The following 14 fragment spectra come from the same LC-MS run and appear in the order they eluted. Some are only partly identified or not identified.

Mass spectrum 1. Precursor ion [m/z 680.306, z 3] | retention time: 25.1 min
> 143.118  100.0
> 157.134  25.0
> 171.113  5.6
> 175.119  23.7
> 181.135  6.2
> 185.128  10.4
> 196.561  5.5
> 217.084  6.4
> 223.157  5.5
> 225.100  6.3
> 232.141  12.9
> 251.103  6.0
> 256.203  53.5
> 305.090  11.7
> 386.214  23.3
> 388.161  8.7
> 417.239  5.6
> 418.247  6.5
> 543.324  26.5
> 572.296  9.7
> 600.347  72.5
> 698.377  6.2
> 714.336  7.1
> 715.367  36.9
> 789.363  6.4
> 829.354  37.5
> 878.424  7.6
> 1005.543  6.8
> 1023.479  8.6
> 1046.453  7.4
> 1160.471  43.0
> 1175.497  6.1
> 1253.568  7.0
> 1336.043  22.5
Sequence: ALREDEDTDDYDGPTIGR isolated at M+1
Estimated probability: 99%
Modified residues: none
Elemental formula: C83H128N24O36
Theoretical neutral mass: 2036.8923 Da
Intensity explained: 65%
Protein's organism: Sordaria macrospora
Residues whose order the peaks leave open: A1-L2, R3-E6, T8-D10, P14-I16
Explained peaks:
m/z 143.118: int(IG-CO)
m/z 157.134: a2
m/z 171.113: int(IG)
m/z 175.119: y1
m/z 185.128: b2
m/z 217.084: int(DT)
m/z 232.141: y2
m/z 543.324: y5
m/z 600.347: y6
m/z 714.336: b6
m/z 715.367: y7
m/z 829.354: b7
m/z 878.424: y8
m/z 1160.471: b10

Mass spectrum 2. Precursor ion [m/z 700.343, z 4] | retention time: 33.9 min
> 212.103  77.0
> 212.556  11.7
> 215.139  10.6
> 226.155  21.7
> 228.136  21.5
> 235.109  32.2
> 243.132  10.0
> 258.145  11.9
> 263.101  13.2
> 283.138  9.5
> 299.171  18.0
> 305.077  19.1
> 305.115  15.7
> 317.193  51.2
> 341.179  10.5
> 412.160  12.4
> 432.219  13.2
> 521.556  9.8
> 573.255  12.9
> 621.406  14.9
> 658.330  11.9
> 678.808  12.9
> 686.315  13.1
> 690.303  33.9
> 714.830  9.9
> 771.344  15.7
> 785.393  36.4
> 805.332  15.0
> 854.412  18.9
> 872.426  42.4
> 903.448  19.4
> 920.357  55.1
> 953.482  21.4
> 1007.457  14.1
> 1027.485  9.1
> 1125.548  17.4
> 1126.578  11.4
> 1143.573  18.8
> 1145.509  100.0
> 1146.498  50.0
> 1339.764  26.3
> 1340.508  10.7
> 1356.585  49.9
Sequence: SGLQYHVSVTALNAPNPKDDEEDAAR isolated at M+1
Estimated probability: 99%
Modified residues: none
Elemental formula: C118H185N35O44
Theoretical neutral mass: 2796.3315 Da
Intensity explained: 59%
Protein's organism: Sordaria macrospora
Residues whose order the peaks leave open: S1-L3, Q4-V7, V9-A11, N13-A14, P15-N16, P17-K18, A24-R26
Explained peaks:
m/z 212.103: int(PN)
m/z 226.155: int(PK)
m/z 258.145: b3
m/z 283.138: int(NAP)
m/z 299.171: int(GLQ)
m/z 317.193: y3
m/z 341.179: int(PKD)
m/z 432.219: y4
m/z 573.255: y10²⁺
m/z 678.808: y12²⁺
m/z 690.303: y6
m/z 771.344: y14²⁺
m/z 785.393: b7
m/z 805.332: y7
m/z 854.412: b8-H2O
m/z 872.426: b8
m/z 920.357: y8
m/z 953.482: b9-H2O
m/z 1143.573: b11
m/z 1145.509: y10

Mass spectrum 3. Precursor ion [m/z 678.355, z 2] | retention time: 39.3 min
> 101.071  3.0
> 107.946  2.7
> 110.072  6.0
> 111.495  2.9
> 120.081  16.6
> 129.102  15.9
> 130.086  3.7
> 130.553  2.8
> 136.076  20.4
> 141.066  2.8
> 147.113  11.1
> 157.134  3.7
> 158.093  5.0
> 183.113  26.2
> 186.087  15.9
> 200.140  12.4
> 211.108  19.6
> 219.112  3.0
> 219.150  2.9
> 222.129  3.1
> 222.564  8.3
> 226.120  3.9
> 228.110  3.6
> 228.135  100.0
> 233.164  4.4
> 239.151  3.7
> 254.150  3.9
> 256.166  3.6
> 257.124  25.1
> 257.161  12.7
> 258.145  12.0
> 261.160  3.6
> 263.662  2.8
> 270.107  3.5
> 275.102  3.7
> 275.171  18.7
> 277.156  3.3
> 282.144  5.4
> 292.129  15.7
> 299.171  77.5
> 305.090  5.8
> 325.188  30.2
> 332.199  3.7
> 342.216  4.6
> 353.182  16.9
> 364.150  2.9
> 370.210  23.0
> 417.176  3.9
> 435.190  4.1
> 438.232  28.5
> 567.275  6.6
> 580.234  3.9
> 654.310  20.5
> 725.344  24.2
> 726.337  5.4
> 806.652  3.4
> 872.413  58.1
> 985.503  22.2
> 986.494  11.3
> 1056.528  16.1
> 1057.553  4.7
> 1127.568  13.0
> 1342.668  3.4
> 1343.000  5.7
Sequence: LNAAIFASEYQK isolated at M+1
Estimated probability: 99%
Modified residues: none
Elemental formula: C62H95N15O19
Theoretical neutral mass: 1353.6929 Da
Intensity explained: 78%
Protein's organism: Sordaria macrospora
Residues whose order the peaks leave open: L1-N2
Explained peaks:
m/z 101.071: Imm-Q
m/z 120.081: Imm-F
m/z 129.102: y1-H2O
m/z 130.086: y1-NH3
m/z 136.076: Imm-Y
m/z 147.113: y1
m/z 158.093: int(NA-CO)
m/z 186.087: int(NA)
m/z 200.140: a2
m/z 211.108: b2-NH3
m/z 219.112: int(FA)
m/z 228.135: b2
m/z 233.164: int(IF-CO)
m/z 256.166: int(AAI)
m/z 257.124: int(NAA)
m/z 257.161: y2-H2O
m/z 258.145: y2-NH3
m/z 261.160: int(IF)
m/z 275.171: y2
m/z 282.144: b3-NH3
m/z 292.129: int(YQ)
m/z 299.171: b3
m/z 353.182: b4-NH3
m/z 370.210: b4
m/z 435.190: int(FASE)
m/z 438.232: y3
m/z 567.275: y4
m/z 654.310: y5
m/z 725.344: y6
m/z 872.413: y7
m/z 985.503: y8
m/z 1056.528: y9
m/z 1127.568: y10

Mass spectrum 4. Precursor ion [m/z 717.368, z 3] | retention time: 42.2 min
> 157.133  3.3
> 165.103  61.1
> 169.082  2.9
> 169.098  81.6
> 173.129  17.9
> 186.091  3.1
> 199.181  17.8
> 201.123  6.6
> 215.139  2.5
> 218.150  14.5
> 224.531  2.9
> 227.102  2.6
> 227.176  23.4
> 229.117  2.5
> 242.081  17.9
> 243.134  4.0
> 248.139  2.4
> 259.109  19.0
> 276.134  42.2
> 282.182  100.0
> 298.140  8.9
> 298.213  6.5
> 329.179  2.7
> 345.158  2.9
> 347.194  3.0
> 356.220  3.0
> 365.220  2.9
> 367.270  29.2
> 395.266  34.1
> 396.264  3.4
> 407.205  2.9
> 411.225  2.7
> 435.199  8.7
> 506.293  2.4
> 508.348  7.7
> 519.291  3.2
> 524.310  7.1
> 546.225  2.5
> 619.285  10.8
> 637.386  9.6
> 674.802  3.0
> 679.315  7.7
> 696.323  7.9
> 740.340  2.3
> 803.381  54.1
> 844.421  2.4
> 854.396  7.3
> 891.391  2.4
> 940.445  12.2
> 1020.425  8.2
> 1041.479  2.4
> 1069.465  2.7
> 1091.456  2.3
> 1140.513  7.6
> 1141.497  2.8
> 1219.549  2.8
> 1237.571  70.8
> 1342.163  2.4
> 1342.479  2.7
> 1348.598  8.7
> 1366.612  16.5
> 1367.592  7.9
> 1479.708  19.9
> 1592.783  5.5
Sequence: FQPALIIEPAEHPETEEAK isolated at M+1
Estimated probability: 99%
Modified residues: none
Elemental formula: C97H149N23O32
Theoretical neutral mass: 2148.0739 Da
Intensity explained: 57%
Protein's organism: Sordaria macrospora
Residues whose order the peaks leave open: F1-Q2, P3-L5, A10-E11, P13-E16, A18-K19
Explained peaks:
m/z 201.123: y2-NH3
m/z 218.150: y2
m/z 248.139: a2
m/z 259.109: b2-NH3
m/z 276.134: b2
m/z 282.182: int(PAL)
m/z 298.140: int(EPA)
m/z 298.213: int(ALI)
m/z 329.179: y3-H2O
m/z 345.158: y6-NH3²⁺
m/z 347.194: y3
m/z 356.220: int(IIE)
m/z 395.266: int(PALI)
m/z 411.225: int(IEPA)
m/z 435.199: int(PAEH)
m/z 508.348: int(PALII)
m/z 619.285: y11²⁺
m/z 674.802: y12-H2O²⁺
m/z 803.381: y7
m/z 844.421: y15-H2O²⁺
m/z 940.445: y8
m/z 1140.513: y10
m/z 1219.549: y11-H2O
m/z 1237.571: y11
m/z 1348.598: y12-H2O
m/z 1366.612: y12
m/z 1479.708: y13
m/z 1592.783: y14

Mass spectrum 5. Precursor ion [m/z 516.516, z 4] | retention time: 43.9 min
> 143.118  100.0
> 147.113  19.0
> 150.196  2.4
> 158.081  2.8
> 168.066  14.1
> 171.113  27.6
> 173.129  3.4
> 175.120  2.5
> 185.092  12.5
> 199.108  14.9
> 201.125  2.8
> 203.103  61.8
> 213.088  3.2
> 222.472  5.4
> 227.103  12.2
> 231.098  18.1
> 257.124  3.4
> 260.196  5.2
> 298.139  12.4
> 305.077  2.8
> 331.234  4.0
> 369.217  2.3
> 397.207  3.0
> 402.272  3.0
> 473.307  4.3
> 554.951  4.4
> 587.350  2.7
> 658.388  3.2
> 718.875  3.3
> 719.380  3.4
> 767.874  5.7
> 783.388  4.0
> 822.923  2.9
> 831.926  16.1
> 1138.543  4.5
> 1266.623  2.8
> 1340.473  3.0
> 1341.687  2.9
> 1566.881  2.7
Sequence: AVTEPEAVKAELEANAAAIK with a calcium ion in place of two protons (+37.947 Da); the site is not settled
Estimated probability: 90%
Protein's organism: Sordaria macrospora
Explained peaks:
m/z 143.118: a2
m/z 147.113: y1
m/z 171.113: b2
m/z 173.129: int(VT-CO)
m/z 199.108: int(EP-CO)
m/z 201.125: int(VT)
m/z 203.103: int(TE-CO)
m/z 213.088: int(TE-H2O)
m/z 227.103: int(EP)
m/z 231.098: int(TE)
m/z 257.124: int(ANA)
m/z 260.196: y2
m/z 298.139: int(PEA)
m/z 331.234: y3
m/z 397.207: int(PEAV)
m/z 402.272: y4
m/z 473.307: y5
m/z 554.951: y16³⁺
m/z 587.350: y6
m/z 658.388: y7
m/z 718.875: y14²⁺
m/z 719.380: y14²⁺+i
m/z 783.388: y15²⁺
m/z 822.923: y16-H2O²⁺
m/z 831.926: y16²⁺
m/z 1138.543: y11
m/z 1266.623: y12

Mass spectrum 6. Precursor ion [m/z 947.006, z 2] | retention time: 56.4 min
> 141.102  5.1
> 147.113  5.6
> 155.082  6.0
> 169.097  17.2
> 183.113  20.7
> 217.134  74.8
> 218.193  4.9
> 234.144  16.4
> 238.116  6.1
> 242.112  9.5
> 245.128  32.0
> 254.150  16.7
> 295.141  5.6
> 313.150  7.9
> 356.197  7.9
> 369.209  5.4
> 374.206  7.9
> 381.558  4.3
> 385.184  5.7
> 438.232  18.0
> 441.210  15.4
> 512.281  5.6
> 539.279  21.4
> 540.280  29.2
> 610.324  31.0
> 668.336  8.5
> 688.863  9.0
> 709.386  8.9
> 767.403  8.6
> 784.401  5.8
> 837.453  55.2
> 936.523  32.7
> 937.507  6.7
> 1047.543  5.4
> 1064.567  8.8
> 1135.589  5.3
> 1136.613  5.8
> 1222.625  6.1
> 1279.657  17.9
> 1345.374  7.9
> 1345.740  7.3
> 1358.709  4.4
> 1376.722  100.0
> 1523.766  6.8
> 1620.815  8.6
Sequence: LSAPFPGSAQVGAVATGFSK isolated at M+1
Estimated probability: 99%
Modified residues: none
Elemental formula: C86H134N22O26
Theoretical neutral mass: 1890.9840 Da
Intensity explained: 87%
Protein's organism: Sordaria macrospora
Residues whose order the peaks leave open: L1-A3, G12-A13, G17-F18
Explained peaks:
m/z 141.102: int(AP-CO)
m/z 147.113: y1
m/z 155.082: int(PG)
m/z 169.097: int(AP)
m/z 183.113: b2-H2O
m/z 217.134: int(PF-CO)
m/z 234.144: y2
m/z 242.112: int(PGS)
m/z 245.128: int(PF)
m/z 254.150: b3-H2O
m/z 313.150: int(PGSA)
m/z 369.209: b4
m/z 438.232: y4
m/z 441.210: int(PGSAQ)
m/z 539.279: y5
m/z 540.280: y5+i
m/z 610.324: y6
m/z 688.863: y15²⁺
m/z 709.386: y7
m/z 837.453: y9
m/z 936.523: y10
m/z 937.507: precursor-H2O²⁺
m/z 1047.543: y11-NH3
m/z 1064.567: y11
m/z 1135.589: y12
m/z 1222.625: y13
m/z 1279.657: y14
m/z 1358.709: y15-H2O
m/z 1376.722: y15
m/z 1523.766: y16
m/z 1620.815: y17

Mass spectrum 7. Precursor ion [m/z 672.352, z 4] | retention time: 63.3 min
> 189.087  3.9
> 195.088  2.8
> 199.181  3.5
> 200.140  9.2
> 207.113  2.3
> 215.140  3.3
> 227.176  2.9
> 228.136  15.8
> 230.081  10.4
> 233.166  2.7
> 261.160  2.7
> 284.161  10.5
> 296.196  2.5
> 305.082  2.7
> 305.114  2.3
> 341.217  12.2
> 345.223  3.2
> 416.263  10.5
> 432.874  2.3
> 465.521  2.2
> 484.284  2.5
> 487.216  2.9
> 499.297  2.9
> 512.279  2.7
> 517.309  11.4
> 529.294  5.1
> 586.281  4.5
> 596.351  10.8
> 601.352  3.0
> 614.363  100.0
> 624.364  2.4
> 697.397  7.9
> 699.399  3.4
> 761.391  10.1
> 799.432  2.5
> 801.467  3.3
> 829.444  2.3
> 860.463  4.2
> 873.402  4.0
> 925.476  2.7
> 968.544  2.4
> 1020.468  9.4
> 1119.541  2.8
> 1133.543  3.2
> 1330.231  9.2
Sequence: STLNLLFSGEIKDQDVYM[Oxidation]PTAGLR isolated at M+2
Estimated probability: 90%
Modified residues: oxidation on M18
Elemental formula: C118H190N30O39S
Theoretical neutral mass: 2683.3527 Da
Intensity explained: 74%
Protein's organism: Sordaria macrospora
Residues whose order the peaks leave open: S1-T2, L3-L5, L6-Y17, G22-R24
Explained peaks:
m/z 189.087: b2
m/z 199.181: int(LL-CO)
m/z 200.140: int(LN-CO)
m/z 215.140: int(TL)
m/z 227.176: int(LL)
m/z 228.136: int(LN)
m/z 233.166: int(LF-CO)
m/z 261.160: int(LF)
m/z 284.161: b3-H2O
m/z 341.217: int(LNL)
m/z 345.223: y3
m/z 416.263: y4
m/z 487.216: int(KDQD)
m/z 499.297: y5-H2O
m/z 512.279: b5-NH3
m/z 517.309: y5
m/z 529.294: b5
m/z 596.351: y6-H2O
m/z 614.363: y6
m/z 624.364: b6-H2O
m/z 697.397: y7-CH4SO
m/z 761.391: y7
m/z 860.463: y8-CH4SO

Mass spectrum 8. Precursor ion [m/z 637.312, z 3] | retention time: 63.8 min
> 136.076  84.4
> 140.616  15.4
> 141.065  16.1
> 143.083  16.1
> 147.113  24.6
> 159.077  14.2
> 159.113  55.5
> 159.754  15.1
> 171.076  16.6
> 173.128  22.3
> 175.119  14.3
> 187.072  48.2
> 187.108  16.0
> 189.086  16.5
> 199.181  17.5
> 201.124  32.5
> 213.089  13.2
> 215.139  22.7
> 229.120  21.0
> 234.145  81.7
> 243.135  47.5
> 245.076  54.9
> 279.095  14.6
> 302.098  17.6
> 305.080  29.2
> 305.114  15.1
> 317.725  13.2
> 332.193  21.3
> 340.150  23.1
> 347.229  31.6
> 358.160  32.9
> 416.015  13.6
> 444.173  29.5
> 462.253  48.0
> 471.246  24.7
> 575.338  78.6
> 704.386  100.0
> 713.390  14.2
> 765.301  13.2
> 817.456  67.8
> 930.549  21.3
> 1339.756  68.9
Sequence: ADEGAQYDELIEIDLSK isolated at M+1
Estimated probability: 98%
Modified residues: none
Elemental formula: C82H129N19O33
Theoretical neutral mass: 1907.9000 Da
Intensity explained: 70%
Protein's organism: Sordaria macrospora
Residues whose order the peaks leave open: A1-D2, E3-A5, Q6-E9
Explained peaks:
m/z 136.076: Imm-Y
m/z 147.113: y1
m/z 159.077: a2
m/z 173.128: int(LS-CO)
m/z 187.072: b2
m/z 201.124: int(LS)
m/z 215.139: int(EL-CO)
m/z 229.120: int(ID)
m/z 234.145: y2
m/z 243.135: int(EL)
m/z 245.076: int(DE)
m/z 279.095: int(YD)
m/z 302.098: int(DEG)
m/z 340.150: int(DEL-H2O)
m/z 347.229: y3
m/z 358.160: int(DEL)
m/z 444.173: b5
m/z 462.253: y4
m/z 471.246: int(DELI)
m/z 575.338: y5
m/z 704.386: y6
m/z 817.456: y7
m/z 930.549: y8

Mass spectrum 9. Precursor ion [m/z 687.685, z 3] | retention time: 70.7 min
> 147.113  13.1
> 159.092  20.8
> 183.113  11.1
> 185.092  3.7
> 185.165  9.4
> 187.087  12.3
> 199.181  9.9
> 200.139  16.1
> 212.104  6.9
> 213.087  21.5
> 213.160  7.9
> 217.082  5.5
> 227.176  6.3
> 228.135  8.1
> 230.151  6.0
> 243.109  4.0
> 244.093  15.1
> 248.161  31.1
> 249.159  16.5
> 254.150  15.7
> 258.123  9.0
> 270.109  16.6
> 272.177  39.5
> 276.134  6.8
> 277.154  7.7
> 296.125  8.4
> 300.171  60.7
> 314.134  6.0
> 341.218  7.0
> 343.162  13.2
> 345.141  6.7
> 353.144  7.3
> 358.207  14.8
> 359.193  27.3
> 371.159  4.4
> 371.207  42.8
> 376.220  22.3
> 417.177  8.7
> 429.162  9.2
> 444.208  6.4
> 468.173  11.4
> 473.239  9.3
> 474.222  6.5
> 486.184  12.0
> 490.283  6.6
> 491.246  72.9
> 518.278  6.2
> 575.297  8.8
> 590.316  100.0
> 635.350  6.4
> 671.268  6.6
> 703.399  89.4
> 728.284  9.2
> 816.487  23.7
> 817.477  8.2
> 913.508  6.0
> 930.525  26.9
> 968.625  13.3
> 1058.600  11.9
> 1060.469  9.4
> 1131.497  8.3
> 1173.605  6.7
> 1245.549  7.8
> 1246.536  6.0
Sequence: IWAFGPDTN[Deamidated]GANLLVDQTK
Estimated probability: 95%
Modified residues: deamidation on N9
Elemental formula: C93H141N23O30
Theoretical neutral mass: 2060.0215 Da
Intensity explained: 87%
Protein's organism: Sordaria macrospora
Residues whose order the peaks leave open: I1-W2, P6-T8
Explained peaks:
m/z 147.113: y1
m/z 159.092: Imm-W
m/z 185.092: int(PD-CO)
m/z 185.165: int(LV-CO)
m/z 199.181: int(LL-CO)
m/z 200.139: int(NL-CO)
m/z 213.087: int(PD)
m/z 213.160: int(LV)
m/z 217.082: int(DT)
m/z 227.176: int(LL)
m/z 228.135: int(NL)
m/z 230.151: y2-H2O
m/z 243.109: int(GAN)
m/z 244.093: int(DQ)
m/z 248.161: y2
m/z 258.123: int(WA)
m/z 270.109: int(GPD)
m/z 272.177: a2
m/z 276.134: int(AFG)
m/z 296.125: int(PDT-H2O)
m/z 300.171: b2
m/z 314.134: int(PDT)
m/z 341.218: int(NLL)
m/z 343.162: int(VDQ)
m/z 345.141: int(DQT)
m/z 358.207: y3-H2O
m/z 359.193: y3-NH3
m/z 371.159: int(GPDT)
m/z 371.207: b3
m/z 376.220: y3
m/z 417.177: int(FGPD)
m/z 429.162: int(PDTN[Deamidated])
m/z 444.208: int(VDQT)
m/z 473.239: y4-H2O
m/z 474.222: y4-NH3
m/z 486.184: int(PDTN[Deamidated]G)
m/z 490.283: a4
m/z 491.246: y4
m/z 518.278: b4
m/z 575.297: b5
m/z 590.316: y5
m/z 703.399: y6
m/z 816.487: y7
m/z 913.508: y8-NH3
m/z 930.525: y8
m/z 1058.600: y10
m/z 1060.469: b10
m/z 1131.497: b11
m/z 1173.605: y11
m/z 1245.549: b12

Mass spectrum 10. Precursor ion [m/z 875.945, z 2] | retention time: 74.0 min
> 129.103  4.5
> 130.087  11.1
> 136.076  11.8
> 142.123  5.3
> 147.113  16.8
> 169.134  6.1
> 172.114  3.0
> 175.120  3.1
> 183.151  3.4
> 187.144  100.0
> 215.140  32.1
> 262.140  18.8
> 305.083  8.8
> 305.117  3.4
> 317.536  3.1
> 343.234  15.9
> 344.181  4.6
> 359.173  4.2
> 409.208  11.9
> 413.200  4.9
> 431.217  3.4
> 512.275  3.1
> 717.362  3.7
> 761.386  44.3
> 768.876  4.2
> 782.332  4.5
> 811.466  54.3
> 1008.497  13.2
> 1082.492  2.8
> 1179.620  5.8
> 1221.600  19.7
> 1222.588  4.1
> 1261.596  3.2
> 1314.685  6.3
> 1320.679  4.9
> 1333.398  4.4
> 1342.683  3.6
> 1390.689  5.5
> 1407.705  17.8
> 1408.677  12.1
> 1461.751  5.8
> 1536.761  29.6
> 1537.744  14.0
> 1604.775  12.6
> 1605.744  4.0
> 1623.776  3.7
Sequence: unknown

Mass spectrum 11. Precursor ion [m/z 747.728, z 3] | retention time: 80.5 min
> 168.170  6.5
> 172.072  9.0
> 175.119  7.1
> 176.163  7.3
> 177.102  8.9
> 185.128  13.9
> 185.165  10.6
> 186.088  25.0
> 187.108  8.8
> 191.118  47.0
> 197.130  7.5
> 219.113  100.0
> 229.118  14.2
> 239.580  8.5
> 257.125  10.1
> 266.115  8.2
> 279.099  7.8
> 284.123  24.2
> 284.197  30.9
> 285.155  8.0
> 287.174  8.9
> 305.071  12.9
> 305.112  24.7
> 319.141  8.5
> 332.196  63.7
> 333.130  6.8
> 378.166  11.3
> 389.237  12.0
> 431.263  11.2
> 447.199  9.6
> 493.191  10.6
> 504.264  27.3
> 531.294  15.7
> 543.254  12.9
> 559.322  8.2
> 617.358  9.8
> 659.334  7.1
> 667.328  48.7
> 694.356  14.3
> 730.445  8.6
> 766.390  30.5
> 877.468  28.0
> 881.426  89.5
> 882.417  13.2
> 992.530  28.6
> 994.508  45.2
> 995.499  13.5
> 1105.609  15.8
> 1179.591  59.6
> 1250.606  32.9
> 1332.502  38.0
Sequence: FALVAGFGNLAGQIDVYDLEK isolated at M+1
Estimated probability: 99%
Modified residues: none
Elemental formula: C104H158N24O31
Theoretical neutral mass: 2239.1525 Da
Intensity explained: 69%
Protein's organism: Sordaria macrospora
Residues whose order the peaks leave open: F1-A2, A5-G6, F7-N9, G12-Q13, L19-K21
Explained peaks:
m/z 172.072: int(GN)
m/z 185.128: int(AL)
m/z 186.088: int(GQ)
m/z 191.118: a2
m/z 219.113: b2
m/z 229.118: int(ID)
m/z 257.125: int(AGQ)
m/z 279.099: int(YD)
m/z 284.197: int(ALV)
m/z 285.155: int(GNL)
m/z 319.141: int(FGN)
m/z 332.196: b3
m/z 378.166: int(DVY)
m/z 389.237: y3
m/z 431.263: b4
m/z 493.191: int(DVYD)
m/z 504.264: y4
m/z 559.322: b6
m/z 667.328: y5
m/z 766.390: y6
m/z 877.468: b9
m/z 881.426: y7
m/z 994.508: y8
m/z 1179.591: y10
m/z 1250.606: y11

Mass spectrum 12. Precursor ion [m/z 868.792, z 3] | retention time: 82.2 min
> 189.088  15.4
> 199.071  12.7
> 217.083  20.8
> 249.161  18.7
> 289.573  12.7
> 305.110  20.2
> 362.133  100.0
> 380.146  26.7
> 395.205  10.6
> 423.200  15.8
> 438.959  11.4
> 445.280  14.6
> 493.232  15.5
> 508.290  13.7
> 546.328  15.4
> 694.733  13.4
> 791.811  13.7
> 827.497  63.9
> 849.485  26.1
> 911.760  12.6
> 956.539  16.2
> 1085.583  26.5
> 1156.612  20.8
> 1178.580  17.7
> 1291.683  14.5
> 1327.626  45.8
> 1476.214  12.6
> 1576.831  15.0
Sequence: DTYIAVDHLITALAEEPAITNALK + a sodium ion in place of a proton (+21.982 Da) (site open)
Estimated probability: 40%
Explained peaks:
m/z 189.088: a2
m/z 199.071: b2-H2O
m/z 217.083: b2
m/z 362.133: b3-H2O
m/z 380.146: b3
m/z 423.200: int(AVDH)
m/z 445.280: y4
m/z 493.232: b4
m/z 546.328: y5
m/z 827.497: y8
m/z 956.539: y9
m/z 1178.580: y11
m/z 1291.683: y12
m/z 1576.831: y15

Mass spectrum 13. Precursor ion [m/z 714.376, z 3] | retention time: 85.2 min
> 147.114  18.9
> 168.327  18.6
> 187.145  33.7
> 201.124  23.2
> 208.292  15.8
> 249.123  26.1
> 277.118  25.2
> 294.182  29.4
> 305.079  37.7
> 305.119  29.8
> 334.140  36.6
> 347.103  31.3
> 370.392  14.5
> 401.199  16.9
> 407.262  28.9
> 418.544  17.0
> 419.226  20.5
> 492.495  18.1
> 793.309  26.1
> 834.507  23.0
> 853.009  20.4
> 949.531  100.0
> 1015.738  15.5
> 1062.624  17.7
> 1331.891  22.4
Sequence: FEGIC[Carbamidomethyl]ADLATIDLNSLLFK isolated at M+1
Estimated probability: 99%
Modified residues: carbamidomethylation on C5
Elemental formula: C97H154N22O30S
Theoretical neutral mass: 2139.0922 Da
Intensity explained: 58%
Protein's organism: Sordaria macrospora
Residues whose order the peaks leave open: F1-E2, I4-D7, L8-T10, L13-L16
Explained peaks:
m/z 147.114: y1
m/z 201.124: int(SL)
m/z 249.123: a2
m/z 277.118: b2
m/z 294.182: y2
m/z 334.140: b3
m/z 347.103: int(C[Carbamidomethyl]AD)
m/z 407.262: y3
m/z 793.309: b7
m/z 834.507: y7
m/z 949.531: y8
m/z 1062.624: y9

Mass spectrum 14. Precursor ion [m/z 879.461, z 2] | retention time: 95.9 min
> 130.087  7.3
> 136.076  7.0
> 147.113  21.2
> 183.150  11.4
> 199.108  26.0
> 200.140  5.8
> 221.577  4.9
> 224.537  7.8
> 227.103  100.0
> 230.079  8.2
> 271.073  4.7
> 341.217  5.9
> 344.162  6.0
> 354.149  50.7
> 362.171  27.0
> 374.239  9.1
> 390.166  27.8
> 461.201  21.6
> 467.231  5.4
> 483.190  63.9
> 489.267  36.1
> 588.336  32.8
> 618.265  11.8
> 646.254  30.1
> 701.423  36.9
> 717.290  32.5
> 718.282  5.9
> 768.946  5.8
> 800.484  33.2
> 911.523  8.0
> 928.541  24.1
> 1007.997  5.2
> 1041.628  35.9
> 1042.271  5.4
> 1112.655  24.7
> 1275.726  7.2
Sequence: C[Pyro-carbamidomethyl]LPEYALQVIVDNLK
Estimated probability: 70%
Explained peaks:
m/z 130.087: y1-NH3
m/z 136.076: Imm-Y
m/z 147.113: y1
m/z 199.108: int(PE-CO)
m/z 227.103: int(PE)
m/z 230.079: int(DN)
m/z 341.217: int(LQV)
m/z 354.149: b3
m/z 374.239: y3
m/z 390.166: int(PEY)
m/z 461.201: int(PEYA)
m/z 483.190: b4
m/z 489.267: y4
m/z 588.336: y5
m/z 646.254: b5
m/z 701.423: y6
m/z 717.290: b6
m/z 800.484: y7
m/z 911.523: y8-NH3
m/z 928.541: y8
m/z 1041.628: y9
m/z 1112.655: y10
m/z 1275.726: y11

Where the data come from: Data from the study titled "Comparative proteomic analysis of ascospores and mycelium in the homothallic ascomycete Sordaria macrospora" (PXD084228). Species: Sordaria macrospora. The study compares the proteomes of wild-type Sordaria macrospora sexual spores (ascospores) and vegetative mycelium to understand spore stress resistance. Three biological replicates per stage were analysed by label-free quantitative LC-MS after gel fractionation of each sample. Sample details: genotype: wild type; medium: SWG medium. The enzyme used for digestion was trypsin. Fragmentation: HCD; instrument: Q Exactive HF.